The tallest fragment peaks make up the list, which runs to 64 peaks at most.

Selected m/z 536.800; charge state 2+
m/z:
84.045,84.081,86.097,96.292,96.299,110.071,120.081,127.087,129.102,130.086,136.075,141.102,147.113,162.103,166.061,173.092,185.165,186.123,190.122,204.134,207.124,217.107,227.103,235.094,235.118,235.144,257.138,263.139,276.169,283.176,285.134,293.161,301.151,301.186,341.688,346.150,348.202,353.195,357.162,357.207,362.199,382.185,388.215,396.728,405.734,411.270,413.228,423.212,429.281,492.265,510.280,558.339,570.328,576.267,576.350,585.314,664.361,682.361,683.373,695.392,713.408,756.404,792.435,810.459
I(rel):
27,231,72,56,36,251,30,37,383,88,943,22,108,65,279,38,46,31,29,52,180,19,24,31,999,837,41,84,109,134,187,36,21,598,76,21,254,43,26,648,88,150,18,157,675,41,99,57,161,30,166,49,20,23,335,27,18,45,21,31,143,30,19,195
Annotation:
ion	m/z
y1 +K	147.113
y2 +G	204.134
y3 +P	301.186
y4 +K	429.281
y5 +F	576.350
y6 +H	713.408
y6++	357.207
y7 +P	810.459
y7++	405.734
b2 +YV	263.139
y1-H2O	129.102
y1-NH3	130.086
y2-H2O	186.123
y3-H2O	283.176
y4-H2O	411.270
a2	235.144
PH-CO internal	207.124
PH internal	235.118
HF-CO internal	257.138
FK internal	276.169
HF internal	285.134
PHF internal	382.185
HFK internal	413.228
PHFK internal	510.280
Imm-K-NH3	84.081
Imm-H	110.071
Imm-F	120.081
Imm-Y	136.075
Rank 1: YVPHFKPGK, 99%
Modifications: none
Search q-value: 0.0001
Source protein: Integration host factor subunit beta (ihfB, P0A6Y3)
Protein positions: 76-84
Taxon: Escherichia coli

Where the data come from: The origin of the sample is Escherichia coli. Digestion protease: trypsin. Acquired on Q Exactive with HCD.